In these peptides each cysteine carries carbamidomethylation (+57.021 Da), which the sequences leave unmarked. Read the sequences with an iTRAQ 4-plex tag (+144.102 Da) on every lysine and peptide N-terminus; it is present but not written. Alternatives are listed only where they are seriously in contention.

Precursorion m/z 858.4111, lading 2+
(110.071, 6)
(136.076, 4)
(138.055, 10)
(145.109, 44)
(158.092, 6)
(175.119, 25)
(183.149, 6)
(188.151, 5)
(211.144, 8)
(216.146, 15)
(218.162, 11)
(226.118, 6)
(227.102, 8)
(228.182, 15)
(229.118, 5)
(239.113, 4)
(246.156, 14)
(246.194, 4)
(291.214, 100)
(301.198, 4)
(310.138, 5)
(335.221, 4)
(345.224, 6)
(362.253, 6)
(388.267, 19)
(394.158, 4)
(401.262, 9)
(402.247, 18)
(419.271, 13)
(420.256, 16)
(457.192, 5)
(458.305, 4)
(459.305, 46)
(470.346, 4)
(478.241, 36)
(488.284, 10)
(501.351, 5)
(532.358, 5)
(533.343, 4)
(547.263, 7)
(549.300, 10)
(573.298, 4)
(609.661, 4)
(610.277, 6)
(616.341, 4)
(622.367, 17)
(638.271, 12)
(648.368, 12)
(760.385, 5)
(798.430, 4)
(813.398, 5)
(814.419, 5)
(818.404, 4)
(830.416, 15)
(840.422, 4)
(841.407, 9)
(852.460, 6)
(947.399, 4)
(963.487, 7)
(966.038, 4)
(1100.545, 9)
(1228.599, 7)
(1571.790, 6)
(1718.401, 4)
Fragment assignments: 291.214: y(1) +K, 362.253: y(2) +A, 459.305: y(3) +P, 622.367: y(4) +Y, 852.460: y(6) +TE, 216.146: b(1) +A, 478.241: b(3) +FD, 638.271: b(4) +C, 345.224: y(2)-NH3, 963.487: y(7)-H2O, 947.399: b(7)-H2O, 188.151: a(1), 335.221: a(2), 610.277: a(4), 394.158: int(TEY), 457.192: int(PETE), 136.076: immonium Y, 145.109: cleaved tag
Best hit: AFDCPETEYPAK
Confidence: firm
Alternatives: none in contention
PTMs: only the fixed ones
Elemental formula: C71[13C]6H114N16[15N]2O24S
Explained intensity: 47%
Precursor neutral mass: 1714.808 Da

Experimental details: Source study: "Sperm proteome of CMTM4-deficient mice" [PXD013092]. Source species: Mus musculus. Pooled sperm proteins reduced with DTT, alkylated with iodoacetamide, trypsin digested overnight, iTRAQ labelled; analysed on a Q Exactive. Experimental condition: material: sperm; itraq mix: Cmtm4 knockout and wild type. Proteolysis: trypsin. Measurements were performed with Q Exactive as the instrument.